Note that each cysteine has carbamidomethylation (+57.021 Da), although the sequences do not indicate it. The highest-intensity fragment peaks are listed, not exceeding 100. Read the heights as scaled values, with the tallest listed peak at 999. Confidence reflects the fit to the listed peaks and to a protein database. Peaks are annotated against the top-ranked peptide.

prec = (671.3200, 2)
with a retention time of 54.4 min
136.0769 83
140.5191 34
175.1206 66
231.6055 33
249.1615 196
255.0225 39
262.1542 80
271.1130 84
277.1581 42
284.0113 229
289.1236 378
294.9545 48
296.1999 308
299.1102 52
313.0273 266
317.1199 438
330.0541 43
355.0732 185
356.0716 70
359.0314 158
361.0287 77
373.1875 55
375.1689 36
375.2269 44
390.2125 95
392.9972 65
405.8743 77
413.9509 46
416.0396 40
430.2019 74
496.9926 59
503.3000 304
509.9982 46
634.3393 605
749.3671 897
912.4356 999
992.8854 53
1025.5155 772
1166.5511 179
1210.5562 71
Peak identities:
m/z 175.1206: y1
m/z 262.1542: y2
m/z 390.2125: y3
m/z 503.3000: y4
m/z 634.3393: y5
m/z 749.3671: y6
m/z 912.4356: y7
m/z 1025.5155: y8
m/z 373.1875: y3-17
m/z 249.1615: internal LY-28
m/z 277.1581: internal LY
m/z 136.0769: immonium Y
Likeliest peptide: (carb)-LCLYDMIQSR
How sure: 90%
Runners-up: none in contention
Molecular formula: C56H92N16O18S2
Share of listed intensity explained: 56%
From protein: CST complex subunit TEN1 (TEN1, Q86WV5)
Protein positions: 32-41
Species: Homo sapiens
Precursor neutral mass: 1340.625 Da
Residues whose order the peaks leave open: L1-C2

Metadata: Origin (species): Homo sapiens. The enzyme used for digestion was trypsin. Fragmentation was carried out by HCD.